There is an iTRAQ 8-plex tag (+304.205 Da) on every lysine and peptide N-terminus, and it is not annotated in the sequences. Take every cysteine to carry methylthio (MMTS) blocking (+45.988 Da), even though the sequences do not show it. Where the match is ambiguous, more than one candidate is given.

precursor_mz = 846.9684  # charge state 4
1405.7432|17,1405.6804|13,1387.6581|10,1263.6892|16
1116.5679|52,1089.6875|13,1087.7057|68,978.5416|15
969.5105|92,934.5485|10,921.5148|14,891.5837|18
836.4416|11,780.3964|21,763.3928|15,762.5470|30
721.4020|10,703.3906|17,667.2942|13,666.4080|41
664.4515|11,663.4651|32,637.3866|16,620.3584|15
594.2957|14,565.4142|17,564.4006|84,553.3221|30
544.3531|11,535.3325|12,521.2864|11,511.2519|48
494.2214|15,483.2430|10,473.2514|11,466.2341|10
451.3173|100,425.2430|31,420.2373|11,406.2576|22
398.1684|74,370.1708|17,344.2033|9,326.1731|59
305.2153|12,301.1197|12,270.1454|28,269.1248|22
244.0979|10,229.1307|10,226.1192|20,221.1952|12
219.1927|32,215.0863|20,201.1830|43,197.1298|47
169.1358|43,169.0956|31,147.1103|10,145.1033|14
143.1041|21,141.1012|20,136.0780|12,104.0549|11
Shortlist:
1) TFITSDFMTGIPATPGNEIPVEVVLK (very likely, 90%)
Modified residues: only the fixed ones; Calculated monoisotopic mass: 3383.8512 Da; Bonds covered: 12 of 25
Assignments: 451.32: y1, 564.40: y2, 663.47: y3, 762.55: y4, 891.58: y5, 1087.71: y7, 544.35: y7^2, 406.26: b1, 553.32: b2, 666.41: b3, 969.51: b6, 1116.57: b7, 1405.68: b10, 1387.66: b10-H2O, 269.12: PGN internal, 270.15: PAT internal, 370.17: TPGN internal, 637.39: PVEVVL internal, 104.05: immonium M

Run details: Species sampled: Homo sapiens. The study examines how the proteome of the human lung adenocarcinoma cell line Calu-3 changes on SARS-CoV-2 infection. Infection was done with and without calpeptin, a cysteine protease inhibitor that acts on the viral protease Mpro and on host cathepsin L and calpain. Each sample was fractionated, apparently by cation exchange, and the fractions were analysed by LC-MS/MS. Conditions of this sample: strain: Calu-3; material: cells. For digestion, trypsin was used. The measurements were made on TripleTOF 5600.